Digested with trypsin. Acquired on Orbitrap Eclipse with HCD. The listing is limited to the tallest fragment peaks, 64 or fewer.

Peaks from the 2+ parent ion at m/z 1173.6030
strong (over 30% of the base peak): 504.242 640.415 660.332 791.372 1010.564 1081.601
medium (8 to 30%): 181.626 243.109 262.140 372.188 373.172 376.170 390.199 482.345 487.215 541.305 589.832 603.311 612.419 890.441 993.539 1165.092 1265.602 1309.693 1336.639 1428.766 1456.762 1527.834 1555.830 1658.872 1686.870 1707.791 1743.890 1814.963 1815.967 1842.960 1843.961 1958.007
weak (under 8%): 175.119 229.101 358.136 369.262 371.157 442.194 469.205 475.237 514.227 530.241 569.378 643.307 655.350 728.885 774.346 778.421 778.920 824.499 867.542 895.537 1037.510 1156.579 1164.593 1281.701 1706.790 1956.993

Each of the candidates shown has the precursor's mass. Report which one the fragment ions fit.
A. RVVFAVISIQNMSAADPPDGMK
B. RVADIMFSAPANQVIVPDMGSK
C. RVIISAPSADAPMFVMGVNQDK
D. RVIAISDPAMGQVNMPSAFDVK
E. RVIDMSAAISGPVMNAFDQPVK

The answer is RVIISAPSADAPMFVMGVNQDK, option C. Count of matched b and y ions: 0 for A, 0 for B, 31 for C, 3 for D and 1 for E.

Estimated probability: 99%
Explained peaks:
| m/z | ion |
|---|---|
| 262.140 | y2 |
| 390.199 | y3 |
| 504.242 | y4 |
| 603.311 | y5 |
| 660.332 | y6 |
| 791.372 | y7 |
| 890.441 | y8 |
| 1037.510 | y9 |
| 1265.602 | y11 |
| 1336.639 | y12 |
| 1706.790 | y16 |
| 369.262 | b3 |
| 482.345 | b4 |
| 569.378 | b5 |
| 640.415 | b6 |
| 824.499 | b8 |
| 895.537 | b9 |
| 1010.564 | b10 |
| 1081.601 | b11 |
| 541.305 | b11^2+ |
| 589.832 | b12^2+ |
| 1309.693 | b13 |
| 655.350 | b13^2+ |
| 1456.762 | b14 |
| 728.885 | b14^2+ |
| 1555.830 | b15 |
| 778.421 | b15^2+ |
| 1686.870 | b16 |
| 1743.890 | b17 |
| 1842.960 | b18 |
| 1956.993 | b19 |
| 372.188 | y3-18 |
| 373.172 | y3-17 |
| 487.215 | y4-17 |
| 643.307 | y6-17 |
| 774.346 | y7-17 |
| 993.539 | b10-17 |
| 612.419 | a6 |
| 867.542 | a9 |
| 1281.701 | a13 |
| 1428.766 | a14 |
| 1527.834 | a15 |
| 1658.872 | a16 |
| 1814.963 | a18 |
| 1164.593 | prec-18^2+ |
| 1165.092 | prec-17^2+ |
| 229.101 | int. PM |
| 243.109 | int. NQ |
| 358.136 | int. NQD |
| 371.157 | int. PSAD |
| 376.170 | int. PMF |
| 442.194 | int. PSADA |
| 475.237 | int. PMFV |
| 778.920 | b15^2+ iso1 |
| 1707.791 | y16 iso1 |
| 1815.967 | a18 iso1 |
| 1843.961 | b18 iso1 |
| 1958.007 | b19 iso1 |